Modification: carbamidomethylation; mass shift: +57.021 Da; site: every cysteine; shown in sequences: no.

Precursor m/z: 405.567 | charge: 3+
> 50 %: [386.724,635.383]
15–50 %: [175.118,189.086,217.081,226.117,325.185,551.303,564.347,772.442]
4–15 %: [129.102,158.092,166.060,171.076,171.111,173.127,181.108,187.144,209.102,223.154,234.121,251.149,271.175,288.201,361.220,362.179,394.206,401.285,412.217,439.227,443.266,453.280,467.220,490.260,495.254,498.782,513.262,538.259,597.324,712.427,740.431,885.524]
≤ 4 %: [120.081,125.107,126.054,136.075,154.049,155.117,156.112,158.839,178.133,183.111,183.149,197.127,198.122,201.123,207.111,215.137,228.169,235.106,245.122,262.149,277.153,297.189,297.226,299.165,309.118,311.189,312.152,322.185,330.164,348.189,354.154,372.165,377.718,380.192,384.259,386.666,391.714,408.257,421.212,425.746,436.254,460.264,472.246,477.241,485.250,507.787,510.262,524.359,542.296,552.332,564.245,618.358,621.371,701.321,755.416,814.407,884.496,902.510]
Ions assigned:
| m/z | ion |
|---|---|
| 175.118 | y1 |
| 288.201 | y2 |
| 401.285 | y3 |
| 564.347 | y4 |
| 635.383 | y5 |
| 772.442 | y6 |
| 386.724 | y6++ |
| 885.524 | y7 |
| 443.266 | y7++ |
| 507.787 | y8++ |
| 551.303 | y9++ |
| 201.123 | b2 |
| 330.164 | b3 |
| 814.407 | b7 |
| 158.092 | y1-NH3 |
| 271.175 | y2-NH3 |
| 384.259 | y3-NH3 |
| 618.358 | y5-NH3 |
| 755.416 | y6-NH3 |
| 498.782 | y8-H2O++ |
| 542.296 | y9-H2O++ |
| 183.111 | b2-H2O |
| 312.152 | b3-H2O |
| 173.127 | a2 |
| 181.108 | int HA-CO |
| 189.086 | int SE-CO |
| 207.111 | int AY-CO |
| 209.102 | int HA |
| 217.081 | int SE |
| 223.154 | int LH-CO |
| 235.106 | int AY |
| 251.149 | int LH |
| 277.153 | int YI |
| 322.185 | int LHA |
| 348.189 | int AYI |
| 362.179 | int ELH-H2O |
| 372.165 | int HAY |
| 380.192 | int ELH |
| 467.220 | int SELH |
| 485.250 | int LHAY |
| 136.075 | immonium Y |
Best match: LSELHAYILR [confident]
Molecular formula: C56H91N15O15
Monoisotopic mass: 1213.6819 Da
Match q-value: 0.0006
Neutral mass: 1213.679 Da
Order not shown by the fragments: none

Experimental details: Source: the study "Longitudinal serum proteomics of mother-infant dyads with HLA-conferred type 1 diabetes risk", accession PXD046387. Species: Homo sapiens. The sample: material: cord blood serum; clinical group: HLA-conferred type 1 diabetes risk; time: birth. Digestion of the proteins employed trypsin. Measured on Q Exactive HF (HCD).